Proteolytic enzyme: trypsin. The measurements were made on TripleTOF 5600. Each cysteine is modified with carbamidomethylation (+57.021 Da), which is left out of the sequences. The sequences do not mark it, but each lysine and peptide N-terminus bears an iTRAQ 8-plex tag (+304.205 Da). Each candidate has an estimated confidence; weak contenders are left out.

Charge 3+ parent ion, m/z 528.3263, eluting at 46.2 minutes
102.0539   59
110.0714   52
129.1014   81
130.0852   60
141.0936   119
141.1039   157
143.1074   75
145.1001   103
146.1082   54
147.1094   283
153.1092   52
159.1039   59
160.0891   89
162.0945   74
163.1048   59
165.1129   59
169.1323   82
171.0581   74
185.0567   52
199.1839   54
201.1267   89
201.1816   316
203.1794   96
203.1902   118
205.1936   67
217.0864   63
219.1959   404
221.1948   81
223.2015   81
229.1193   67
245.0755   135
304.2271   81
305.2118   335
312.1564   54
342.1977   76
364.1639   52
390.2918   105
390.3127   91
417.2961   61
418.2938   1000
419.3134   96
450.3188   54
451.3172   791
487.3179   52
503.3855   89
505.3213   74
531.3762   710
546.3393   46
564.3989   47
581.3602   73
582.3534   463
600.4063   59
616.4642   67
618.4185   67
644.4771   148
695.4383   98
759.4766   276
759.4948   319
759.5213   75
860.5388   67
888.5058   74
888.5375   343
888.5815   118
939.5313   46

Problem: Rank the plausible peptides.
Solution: ILLDELMK
Confidence: 0.99

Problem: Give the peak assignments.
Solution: b1 (418.2938) | y1 (451.3172) | b2 (531.3762) | y2 (582.3534) | b5 (888.5375) | cleaved tag (305.2118) | b4 (759.4948) | b3 (644.4771) | internal DE (245.0755) | y3 (695.4383) | a2 (503.3855) | internal LD (229.1193) | a3 (616.4642) | a5 (860.5388) | immonium E (102.0539)